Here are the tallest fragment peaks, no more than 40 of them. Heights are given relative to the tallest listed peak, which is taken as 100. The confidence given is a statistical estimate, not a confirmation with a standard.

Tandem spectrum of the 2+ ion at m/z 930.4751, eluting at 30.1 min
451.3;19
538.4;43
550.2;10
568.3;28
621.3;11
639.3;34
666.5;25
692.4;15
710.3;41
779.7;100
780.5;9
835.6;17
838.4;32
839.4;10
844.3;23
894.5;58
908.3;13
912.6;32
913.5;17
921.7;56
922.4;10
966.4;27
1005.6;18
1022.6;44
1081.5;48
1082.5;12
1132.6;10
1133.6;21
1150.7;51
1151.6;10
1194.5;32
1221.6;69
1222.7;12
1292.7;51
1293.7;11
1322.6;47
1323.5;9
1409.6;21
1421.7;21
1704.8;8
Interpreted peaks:
m/z 779.7: y11++ or y4+
m/z 1221.6: y8+
m/z 894.5: y5+
m/z 921.7: precursor-H2O++
m/z 1292.7: y9+
m/z 1150.7: y7+
m/z 1081.5: b10+
m/z 1322.6: b12+
m/z 1022.6: y6+
m/z 538.4: y2+
m/z 710.3: b7+
m/z 639.3: b6+
m/z 838.4: b8+
m/z 1194.5: b11+
m/z 568.3: b5+
m/z 966.4: b9+
m/z 666.5: y3+
m/z 844.3: y12++
m/z 1421.7: y10+
m/z 1133.6: y7-NH3+
m/z 1409.6: b13+
m/z 451.3: y1+
m/z 1005.6: y6-NH3+
m/z 835.6: y12-H2O++
m/z 692.4: b7-H2O+
m/z 1222.7: y8+ isotope
m/z 1082.5: b10+ isotope
m/z 1293.7: y9+ isotope
m/z 621.3: b6-H2O+
m/z 922.4: precursor-NH3++
m/z 1151.6: y7+ isotope
m/z 839.4: b8+ isotope
m/z 1132.6: y7-H2O+
m/z 550.2: b5-H2O+
m/z 1323.5: b12+ isotope
Best match: TAEHEAAQQDLQSK[+304.2071]
P(correct): 0.99
PTMs: a TMTpro tag on K14; Molecular formula: C71[13C]7H127N21[15N]2O29; Share of listed intensity explained: 93%; Backbone bonds with an ion: 11 of 13; Taxon: Homo sapiens; Neutral mass: 1858.936 Da

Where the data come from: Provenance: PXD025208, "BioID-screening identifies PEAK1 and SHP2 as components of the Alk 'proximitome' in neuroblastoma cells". Source species: Homo sapiens. The sample: strain: neuroblastoma cell line expressing inducible ALK-BirA*; material: cells; extract: streptavidin pull-down of biotinylated proteins. The digesting enzyme was trypsin. How were the spectra acquired? On Orbitrap Fusion Lumos, using CID. MS2 resolution: low (0.5 m/z tolerance).